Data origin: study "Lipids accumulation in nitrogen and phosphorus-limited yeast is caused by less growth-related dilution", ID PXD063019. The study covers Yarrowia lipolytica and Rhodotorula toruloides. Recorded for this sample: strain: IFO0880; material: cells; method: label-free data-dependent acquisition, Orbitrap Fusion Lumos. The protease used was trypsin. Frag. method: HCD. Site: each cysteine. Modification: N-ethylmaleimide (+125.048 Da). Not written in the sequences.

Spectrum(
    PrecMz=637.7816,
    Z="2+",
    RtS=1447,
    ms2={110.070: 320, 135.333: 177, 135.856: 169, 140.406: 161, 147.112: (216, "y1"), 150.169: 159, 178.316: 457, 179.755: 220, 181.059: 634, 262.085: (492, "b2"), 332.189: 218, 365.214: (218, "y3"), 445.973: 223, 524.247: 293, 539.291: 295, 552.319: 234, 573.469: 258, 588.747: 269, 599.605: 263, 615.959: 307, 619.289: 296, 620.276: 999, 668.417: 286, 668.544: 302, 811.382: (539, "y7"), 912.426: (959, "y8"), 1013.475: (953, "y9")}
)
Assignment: NM(+15.99)TTTDETFAK
Probability correct: 99%
Alternative assignments: none in contention
Formula: C52H83N13O22S
Error: -0.8 ppm
Share of listed intensity explained: 34%
Cleavages seen: 5 of 10
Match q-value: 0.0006
Precursor neutral mass: 1273.549 Da
Stretches of unproven order: N1-M2, T5-T8, F9-A10